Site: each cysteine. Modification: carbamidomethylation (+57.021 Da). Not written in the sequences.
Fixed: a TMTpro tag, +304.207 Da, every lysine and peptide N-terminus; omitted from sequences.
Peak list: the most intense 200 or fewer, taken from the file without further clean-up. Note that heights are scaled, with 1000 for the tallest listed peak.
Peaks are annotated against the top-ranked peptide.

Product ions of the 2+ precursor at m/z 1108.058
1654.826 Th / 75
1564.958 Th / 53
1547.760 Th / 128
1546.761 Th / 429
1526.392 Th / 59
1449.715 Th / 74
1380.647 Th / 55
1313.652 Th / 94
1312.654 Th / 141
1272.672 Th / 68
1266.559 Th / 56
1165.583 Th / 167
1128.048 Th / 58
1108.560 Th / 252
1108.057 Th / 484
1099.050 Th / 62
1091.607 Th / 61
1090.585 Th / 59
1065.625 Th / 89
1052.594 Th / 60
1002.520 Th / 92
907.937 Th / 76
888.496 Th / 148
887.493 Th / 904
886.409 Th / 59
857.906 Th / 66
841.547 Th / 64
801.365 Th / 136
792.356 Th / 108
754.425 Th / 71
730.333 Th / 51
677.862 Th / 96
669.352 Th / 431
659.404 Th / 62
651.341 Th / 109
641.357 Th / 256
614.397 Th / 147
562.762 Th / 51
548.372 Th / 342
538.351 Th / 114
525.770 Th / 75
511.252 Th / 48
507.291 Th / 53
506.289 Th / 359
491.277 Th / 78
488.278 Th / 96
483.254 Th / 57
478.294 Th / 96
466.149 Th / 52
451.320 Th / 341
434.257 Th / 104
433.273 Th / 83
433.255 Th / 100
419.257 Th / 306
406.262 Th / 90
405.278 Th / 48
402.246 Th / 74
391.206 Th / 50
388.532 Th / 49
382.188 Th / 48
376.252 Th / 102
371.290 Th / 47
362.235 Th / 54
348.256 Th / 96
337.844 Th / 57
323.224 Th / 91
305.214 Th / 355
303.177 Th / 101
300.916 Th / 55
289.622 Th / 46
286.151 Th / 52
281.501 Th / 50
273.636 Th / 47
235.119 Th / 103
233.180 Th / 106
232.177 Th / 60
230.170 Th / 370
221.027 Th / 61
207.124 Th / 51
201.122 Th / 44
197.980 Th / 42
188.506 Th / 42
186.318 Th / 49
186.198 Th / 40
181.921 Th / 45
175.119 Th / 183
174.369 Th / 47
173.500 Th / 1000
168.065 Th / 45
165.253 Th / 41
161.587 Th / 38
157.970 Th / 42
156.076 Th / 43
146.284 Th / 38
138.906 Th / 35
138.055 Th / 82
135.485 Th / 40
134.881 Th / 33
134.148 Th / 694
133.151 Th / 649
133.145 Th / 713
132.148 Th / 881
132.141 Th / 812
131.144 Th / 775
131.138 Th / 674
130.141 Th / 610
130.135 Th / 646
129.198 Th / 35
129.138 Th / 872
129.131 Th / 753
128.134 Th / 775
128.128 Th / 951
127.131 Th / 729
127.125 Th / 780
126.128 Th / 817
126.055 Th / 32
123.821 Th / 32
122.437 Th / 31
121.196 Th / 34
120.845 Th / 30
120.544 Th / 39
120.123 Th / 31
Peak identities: 126.128 is reporter ion; 127.125 is reporter ion; 127.131 is reporter ion; 128.128 is reporter ion; 128.134 is reporter ion; 129.131 is reporter ion; 129.138 is reporter ion; 130.135 is reporter ion; 130.141 is reporter ion; 131.138 is reporter ion; 131.144 is reporter ion; 132.141 is reporter ion; 132.148 is reporter ion; 133.145 is reporter ion; 133.151 is reporter ion; 134.148 is reporter ion; 175.119 is y1; 207.124 is int(PH-CO); 235.119 is int(PH); 286.151 is y3-NH3; 303.177 is y3; 305.214 is tag ion; 382.188 is int(PHF); 402.246 is y4; 419.257 is b1; 478.294 is a2; 488.278 is b2-H2O; 506.289 is b2; 507.291 is b2 isotope; 614.397 is y6; 641.357 is a3; 651.341 is b3-H2O; 669.352 is b3; 792.356 is b11-H2O++; 801.365 is b11++; 857.906 is b12++; 887.493 is y9; 888.496 is y9 isotope; 1002.520 is y10; 1099.050 is precursor-H2O++; 1108.057 is precursor++; 1108.560 is precursor++ isotope; 1165.583 is y11; 1312.654 is y12; 1313.652 is y12 isotope; 1449.715 is y13; 1546.761 is y14; 1547.760 is y14 isotope
Rank 1: NSYPHFYDGSEIVVAGR (near certain)
Mods: only the fixed ones
Elemental formula: C94[13C]7H148N24[15N]2O30
Backbone bonds with an ion: 13 of 16
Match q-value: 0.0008
Organism: Rattus norvegicus
Neutral mass: 2214.101 Da
Order not shown by the fragments: G9-E11, A15-G16

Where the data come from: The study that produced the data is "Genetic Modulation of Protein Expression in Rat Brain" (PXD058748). The specimen is from Rattus norvegicus. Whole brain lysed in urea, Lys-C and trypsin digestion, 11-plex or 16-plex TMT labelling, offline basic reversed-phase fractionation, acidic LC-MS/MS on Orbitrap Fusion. Protein digestion was performed with trypsin. Mass spectrometer: Orbitrap Fusion. Fragmentation method: HCD.